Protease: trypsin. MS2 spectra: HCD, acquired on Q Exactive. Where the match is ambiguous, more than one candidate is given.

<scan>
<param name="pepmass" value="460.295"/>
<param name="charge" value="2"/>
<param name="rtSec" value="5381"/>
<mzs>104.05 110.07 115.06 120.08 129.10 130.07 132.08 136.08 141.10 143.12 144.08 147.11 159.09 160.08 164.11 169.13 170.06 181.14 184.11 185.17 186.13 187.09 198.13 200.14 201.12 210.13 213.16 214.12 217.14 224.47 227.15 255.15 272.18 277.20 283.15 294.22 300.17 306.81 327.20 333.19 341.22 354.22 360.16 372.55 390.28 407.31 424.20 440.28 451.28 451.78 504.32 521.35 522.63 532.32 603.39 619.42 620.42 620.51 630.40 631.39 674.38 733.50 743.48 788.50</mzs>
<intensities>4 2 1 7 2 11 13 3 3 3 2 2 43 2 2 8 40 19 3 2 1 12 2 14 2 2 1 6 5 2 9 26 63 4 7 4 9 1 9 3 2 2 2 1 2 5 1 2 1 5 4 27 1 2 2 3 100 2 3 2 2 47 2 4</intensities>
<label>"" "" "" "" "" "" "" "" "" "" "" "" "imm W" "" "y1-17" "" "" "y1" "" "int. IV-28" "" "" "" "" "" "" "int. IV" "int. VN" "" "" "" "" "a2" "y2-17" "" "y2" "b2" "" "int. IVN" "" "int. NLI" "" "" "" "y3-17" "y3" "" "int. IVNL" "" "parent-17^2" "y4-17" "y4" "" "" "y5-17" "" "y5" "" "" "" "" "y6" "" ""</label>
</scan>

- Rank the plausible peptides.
  WIVNLIR[Label:13C(6)] 0.99

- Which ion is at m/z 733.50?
  m/z 733.50 is y6: the last 6 residues (IVNLIR), charge 1+.

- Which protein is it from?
  Eukaryotic translation initiation factor 3 subunit E (EIF3E, P60228), residues 370 to 376.

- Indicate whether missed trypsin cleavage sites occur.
  No site was missed.

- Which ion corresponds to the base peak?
  Ion y5 is the peak at m/z 620.42: the last 5 residues (VNLIR), charge 1+.